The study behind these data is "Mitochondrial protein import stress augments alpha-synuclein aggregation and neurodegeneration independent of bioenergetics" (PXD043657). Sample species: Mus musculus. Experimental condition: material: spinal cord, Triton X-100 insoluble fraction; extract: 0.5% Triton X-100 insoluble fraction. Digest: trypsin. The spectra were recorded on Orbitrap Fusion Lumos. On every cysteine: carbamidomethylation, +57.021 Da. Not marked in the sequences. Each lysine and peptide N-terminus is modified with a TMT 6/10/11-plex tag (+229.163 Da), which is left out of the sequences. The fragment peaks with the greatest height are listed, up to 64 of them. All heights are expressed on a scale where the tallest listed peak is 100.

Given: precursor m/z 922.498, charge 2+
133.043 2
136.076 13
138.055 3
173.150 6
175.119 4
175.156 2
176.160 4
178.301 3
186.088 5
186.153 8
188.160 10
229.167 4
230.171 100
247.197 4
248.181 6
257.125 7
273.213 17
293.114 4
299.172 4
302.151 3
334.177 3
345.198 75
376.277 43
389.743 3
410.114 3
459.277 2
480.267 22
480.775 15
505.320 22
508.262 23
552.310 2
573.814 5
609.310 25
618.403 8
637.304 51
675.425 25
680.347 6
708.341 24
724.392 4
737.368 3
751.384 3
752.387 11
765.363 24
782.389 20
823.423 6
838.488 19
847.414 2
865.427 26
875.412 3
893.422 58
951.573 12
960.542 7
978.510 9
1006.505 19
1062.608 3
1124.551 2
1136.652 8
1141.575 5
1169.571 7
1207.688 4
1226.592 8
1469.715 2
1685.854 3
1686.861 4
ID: DYEAGQLYGLEK
Posterior probability: 99%
Mods: only the fixed ones | Formula: C78[13C]8H132N16[15N]2O26 | Calculated mass: 1842.9769 Da | Cleavages seen: 11 of 11 | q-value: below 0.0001 | Organism: Mus musculus | Measured neutral mass: 1842.981 Da | Residues the ladder does not order: none
What each peak is:
133.043 2 ?
136.076 13 imm. Y
138.055 3 ?
173.150 6 ?
175.119 4 ?
175.156 2 ?
176.160 4 ?
178.301 3 ?
186.088 5 internal-GQ
186.153 8 ?
188.160 10 ?
229.167 4 ?
230.171 100 tag ion
247.197 4 ?
248.181 6 ?
257.125 7 internal-AGQ
273.213 17 ?
293.114 4 internal-YE
299.172 4 internal-GQL
302.151 3 ?
334.177 3 internal-LYG
345.198 75 b(1)
376.277 43 y(1)
389.743 3 ?
410.114 3 ?
459.277 2 ?
480.267 22 a(2)
480.775 15 ?
505.320 22 y(2)
508.262 23 b(2)
552.310 2 ?
573.814 5 ?
609.310 25 a(3)
618.403 8 y(3)
637.304 51 b(3)
675.425 25 y(4)
680.347 6 a(4)
708.341 24 b(4)
724.392 4 ?
737.368 3 a(5)
751.384 3 ?
752.387 11 ?
765.363 24 b(5)
782.389 20 ?
823.423 6 ?
838.488 19 y(5)
847.414 2 ?
865.427 26 a(6)
875.412 3 b(6)-H2O
893.422 58 b(6)
951.573 12 y(6)
960.542 7 ?
978.510 9 a(7)
1006.505 19 b(7)
1062.608 3 y(7)-NH3
1124.551 2 ?
1136.652 8 y(8)
1141.575 5 a(8)
1169.571 7 b(8)
1207.688 4 y(9)
1226.592 8 b(9)
1469.715 2 ?
1685.854 3 ?
1686.861 4 ?